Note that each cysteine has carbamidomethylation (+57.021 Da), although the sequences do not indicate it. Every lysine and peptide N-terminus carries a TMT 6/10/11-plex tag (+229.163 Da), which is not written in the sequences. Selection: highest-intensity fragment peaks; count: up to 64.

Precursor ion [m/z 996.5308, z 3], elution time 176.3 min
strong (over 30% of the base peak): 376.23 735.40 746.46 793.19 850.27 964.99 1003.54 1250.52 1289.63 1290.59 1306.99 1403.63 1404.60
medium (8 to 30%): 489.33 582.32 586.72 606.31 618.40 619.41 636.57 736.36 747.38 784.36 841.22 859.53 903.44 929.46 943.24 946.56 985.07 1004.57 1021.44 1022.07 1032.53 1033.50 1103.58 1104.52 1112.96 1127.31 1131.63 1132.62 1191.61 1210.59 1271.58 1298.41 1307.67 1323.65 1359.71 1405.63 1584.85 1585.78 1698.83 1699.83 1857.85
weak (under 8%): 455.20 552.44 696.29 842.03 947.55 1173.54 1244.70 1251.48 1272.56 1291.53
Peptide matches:
1. TGAFEPAEASVNPQDLQGSLQELK - very strong, 99%
Mods: only the fixed ones
Elemental formula: C125[13C]8H213N31[15N]2O44
Calculated monoisotopic mass: 2986.5653 Da
Error: +1.8 ppm
Backbone bonds with an ion: 17 of 23
Source protein: Notchless protein homolog 1 (NLE1, Q9NVX2)
Location: 303-326
Measured neutral mass: 2986.571 Da
Order taken from the database: T1-F4, P6-A7, S10-V11, P13-Q14
Annotated peaks: 376.23 y1+, 489.33 y2+, 618.40 y3+, 746.46 y4+, 859.53 y5+, 946.56 y6+, 1003.54 y7+, 1131.63 y8+, 1244.70 y9+, 1359.71 y10+, 1584.85 y12+, 793.19 y12++, 1698.83 y13+, 850.27 y13++, 943.24 y15++, 1127.31 y19++, 1191.61 y20++, 606.31 b4+, 735.40 b5+, 903.44 b7+, 1032.53 b8+, 1103.58 b9+, 552.44 b9++, 1289.63 b11+, 1403.63 b12+, 1021.44 b18++, 1250.52 b22++, 1306.99 b23++, 1173.54 b10-NH3+, 1271.58 b11-H2O+, 929.46 b16++ or y6-NH3+, 619.41 y3+ isotope, 736.36 b5+ isotope, 747.38 y4+ isotope, 947.55 y6+ isotope, 1004.57 y7+ isotope, 1033.50 b8+ isotope, 1104.52 b9+ isotope, 1132.62 y8+ isotope, 1272.56 b11-H2O+ isotope, 1290.59 b11+ isotope, 1404.60 b12+ isotope, 1699.83 y13+ isotope

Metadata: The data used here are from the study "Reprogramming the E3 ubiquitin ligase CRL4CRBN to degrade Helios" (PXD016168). The sample was obtained from Homo sapiens. Conditions of this sample: run type: fraction series; strain: Jurkat; material: cells; health: T-cell acute lymphoblastic leukemia cell line; time: 4 hours; tmt channels: vehicle (DMSO) x3, ALV1 1 µM, ALV2 1 µM; fraction: 4. Proteolysis was carried out with trypsin. Instrument: Orbitrap Fusion Lumos (fragmentation by CID). Fragment tolerance: 0.5 m/z.